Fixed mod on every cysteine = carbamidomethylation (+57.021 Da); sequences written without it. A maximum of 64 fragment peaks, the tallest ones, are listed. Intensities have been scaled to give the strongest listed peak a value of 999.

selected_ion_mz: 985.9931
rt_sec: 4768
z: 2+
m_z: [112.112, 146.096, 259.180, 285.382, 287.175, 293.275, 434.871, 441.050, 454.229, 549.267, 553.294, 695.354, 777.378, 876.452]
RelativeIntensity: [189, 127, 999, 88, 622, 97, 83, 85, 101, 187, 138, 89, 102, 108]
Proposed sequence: [Delta:H(2)C(2)]-FLFDLDVDDGLAAVGYSK (40%) or anything else (60%)
Observed mass: 1969.972 Da
Peak annotations: a2 (259.180) | b2 (287.175) | b4 (549.267) | y5 (553.294) | a1 (146.096) | b7 (876.452) | b6 (777.378) | y4 (454.229)

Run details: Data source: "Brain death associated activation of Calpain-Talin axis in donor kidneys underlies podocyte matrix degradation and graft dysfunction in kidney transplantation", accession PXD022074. The origin of the sample is Homo sapiens. Sample details: run type: fraction series; material: kidney cortex biopsy, pooled; fraction: gel slice 14. Proteins were cut into peptides with trypsin. Instrument: Q Exactive HF.